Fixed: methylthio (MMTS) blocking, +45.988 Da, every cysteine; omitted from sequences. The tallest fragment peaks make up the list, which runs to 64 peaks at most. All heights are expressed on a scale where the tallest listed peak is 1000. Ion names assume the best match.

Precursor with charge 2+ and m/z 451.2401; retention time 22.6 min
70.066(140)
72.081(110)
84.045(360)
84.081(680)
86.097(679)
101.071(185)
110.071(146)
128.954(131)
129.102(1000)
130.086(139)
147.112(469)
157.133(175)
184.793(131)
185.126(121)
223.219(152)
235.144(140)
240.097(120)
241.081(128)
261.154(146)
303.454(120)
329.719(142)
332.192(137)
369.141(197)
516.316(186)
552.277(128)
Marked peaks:
129.102,y1-H2O
84.081,immonium K-NH3
86.097,immonium L/I
147.112,y1
84.045,immonium E-H2O
369.141,b3-NH3
516.316,y5
101.071,a1
261.154,y2
130.086,y1-NH3
332.192,y3
241.081,b2-NH3
552.277,b5-H2O
240.097,b2-H2O
Possible sequences:
1) QEQALANK (high)
Modifications: none
Matched intensity: 75%
Bonds covered: 4 of 7
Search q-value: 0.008
Protein: Inorganic phosphate transporter PHO86 (PHO86, P46956)
Position in protein: 63-70
Protein's organism: Saccharomyces cerevisiae

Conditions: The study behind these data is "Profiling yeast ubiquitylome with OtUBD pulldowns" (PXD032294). Derived from Saccharomyces cerevisiae. Conditions of this sample: material: whole cell lysate, affinity pulldown eluate; medium: YPD; time: mid-exponential phase. enzyme=trypsin. Tandem mass spectra were obtained on Q Exactive.